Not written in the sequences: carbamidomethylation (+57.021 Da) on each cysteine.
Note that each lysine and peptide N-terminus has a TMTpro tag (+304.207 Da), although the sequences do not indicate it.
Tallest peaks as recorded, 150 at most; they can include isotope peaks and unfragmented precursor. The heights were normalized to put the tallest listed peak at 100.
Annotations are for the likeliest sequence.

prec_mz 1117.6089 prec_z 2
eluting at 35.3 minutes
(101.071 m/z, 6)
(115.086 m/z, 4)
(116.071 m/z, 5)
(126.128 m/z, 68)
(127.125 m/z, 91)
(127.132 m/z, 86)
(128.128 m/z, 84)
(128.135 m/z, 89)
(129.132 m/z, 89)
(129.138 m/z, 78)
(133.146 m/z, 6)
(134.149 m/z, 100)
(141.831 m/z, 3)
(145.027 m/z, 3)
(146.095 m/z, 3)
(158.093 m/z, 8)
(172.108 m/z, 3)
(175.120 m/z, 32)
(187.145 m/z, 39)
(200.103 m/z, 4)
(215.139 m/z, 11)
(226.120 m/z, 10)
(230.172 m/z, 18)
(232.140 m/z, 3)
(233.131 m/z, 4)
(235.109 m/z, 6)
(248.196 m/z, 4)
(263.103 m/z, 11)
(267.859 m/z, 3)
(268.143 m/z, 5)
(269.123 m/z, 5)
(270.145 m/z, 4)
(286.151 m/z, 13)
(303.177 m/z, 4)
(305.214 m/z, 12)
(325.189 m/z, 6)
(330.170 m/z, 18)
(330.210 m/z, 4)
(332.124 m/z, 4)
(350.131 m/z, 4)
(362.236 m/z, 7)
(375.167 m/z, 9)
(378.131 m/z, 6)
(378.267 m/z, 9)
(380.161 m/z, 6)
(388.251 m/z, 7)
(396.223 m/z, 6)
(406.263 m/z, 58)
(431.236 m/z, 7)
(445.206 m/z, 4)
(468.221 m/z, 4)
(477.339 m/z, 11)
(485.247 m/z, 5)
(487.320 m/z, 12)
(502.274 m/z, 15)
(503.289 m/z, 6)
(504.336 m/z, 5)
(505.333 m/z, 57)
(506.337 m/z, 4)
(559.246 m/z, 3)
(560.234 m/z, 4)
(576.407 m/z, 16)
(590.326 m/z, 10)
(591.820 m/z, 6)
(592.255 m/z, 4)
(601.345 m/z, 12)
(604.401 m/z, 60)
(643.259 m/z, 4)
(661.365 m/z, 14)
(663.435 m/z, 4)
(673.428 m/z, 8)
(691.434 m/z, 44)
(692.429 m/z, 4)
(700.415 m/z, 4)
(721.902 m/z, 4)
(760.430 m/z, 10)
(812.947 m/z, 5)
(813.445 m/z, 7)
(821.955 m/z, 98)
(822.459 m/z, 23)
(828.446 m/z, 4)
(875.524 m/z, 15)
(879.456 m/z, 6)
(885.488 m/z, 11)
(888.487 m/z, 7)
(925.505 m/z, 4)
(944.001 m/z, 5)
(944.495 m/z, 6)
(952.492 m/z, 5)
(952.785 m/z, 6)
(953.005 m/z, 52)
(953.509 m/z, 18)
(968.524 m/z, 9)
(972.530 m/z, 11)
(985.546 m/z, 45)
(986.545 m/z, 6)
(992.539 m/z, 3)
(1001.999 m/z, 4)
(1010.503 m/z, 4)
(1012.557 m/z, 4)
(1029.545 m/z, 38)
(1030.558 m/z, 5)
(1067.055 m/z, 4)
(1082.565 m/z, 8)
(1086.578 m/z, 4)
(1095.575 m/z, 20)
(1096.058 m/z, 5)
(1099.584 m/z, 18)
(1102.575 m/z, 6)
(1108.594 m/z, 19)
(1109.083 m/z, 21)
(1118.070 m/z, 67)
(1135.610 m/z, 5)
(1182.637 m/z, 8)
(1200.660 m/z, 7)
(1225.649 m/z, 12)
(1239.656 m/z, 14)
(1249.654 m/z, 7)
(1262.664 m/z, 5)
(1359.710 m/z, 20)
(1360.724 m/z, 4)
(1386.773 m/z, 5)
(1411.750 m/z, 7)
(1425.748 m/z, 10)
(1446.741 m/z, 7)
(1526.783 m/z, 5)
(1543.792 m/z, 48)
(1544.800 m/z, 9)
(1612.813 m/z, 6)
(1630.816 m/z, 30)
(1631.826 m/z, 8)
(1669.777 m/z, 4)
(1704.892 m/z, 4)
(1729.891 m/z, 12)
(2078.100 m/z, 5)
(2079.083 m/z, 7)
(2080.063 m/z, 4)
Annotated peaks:
175.120	y1 +R
232.140	y2 +G
503.289	y5 +GTL
590.326	y6 +S
661.365	y7 +A
760.430	y8 +V
888.487	y9 +Q
985.546	y10 +P
1099.584	y11 +N
1262.664	y12 +Y
1359.710	y13 +P
1446.741	y14 +S
1543.792	y15 +P
1630.816	y16 +S
1729.891	y17 +V
406.263	b1 +T
505.333	b2 +V
604.401	b3 +V
691.434	b4 +S
875.524	b6 +PS
158.093	y1-17
968.524	y10-17
1082.565	y11-17
1526.783	y15-17
1612.813	y16-18
487.320	b2-18
673.428	b4-18
378.267	a1
477.339	a2
576.407	a3
663.435	a4
1108.594	prec-18^2+
187.145	internal-TL-28
215.139	internal-TL
226.120	internal-PQ
325.189	internal-PQV
375.167	internal-PYN
396.223	internal-PQVA
101.071	imm Q
305.214	intact tag
126.128	reporter
127.125	reporter
127.132	reporter
128.128	reporter
128.135	reporter
129.132	reporter
129.138	reporter
133.146	reporter
134.149	reporter
506.337	b2 isotope
986.545	y10 isotope
1360.724	y13 isotope
1544.800	y15 isotope
1631.826	y16 isotope
Top candidate: TVVSPSPYNPQVASGTLGR (prob. 99%)
Formula: C92[13C]7H161N25[15N]2O31; Theoretical neutral mass: 2233.2027 Da; Precursor error: +0.2 ppm; Share of listed intensity explained: 65%; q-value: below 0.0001; Precursor neutral mass: 2233.203 Da

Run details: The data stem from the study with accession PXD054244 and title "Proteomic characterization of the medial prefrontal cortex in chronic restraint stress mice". Taxon: Mus musculus. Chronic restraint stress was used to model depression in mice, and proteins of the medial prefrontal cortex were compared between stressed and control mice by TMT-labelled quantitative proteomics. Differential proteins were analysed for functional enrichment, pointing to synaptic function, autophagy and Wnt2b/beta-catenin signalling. Conditions of this sample: material: medial prefrontal cortex. Peptides were generated by digestion with trypsin. The peptides were measured on Orbitrap Fusion Lumos.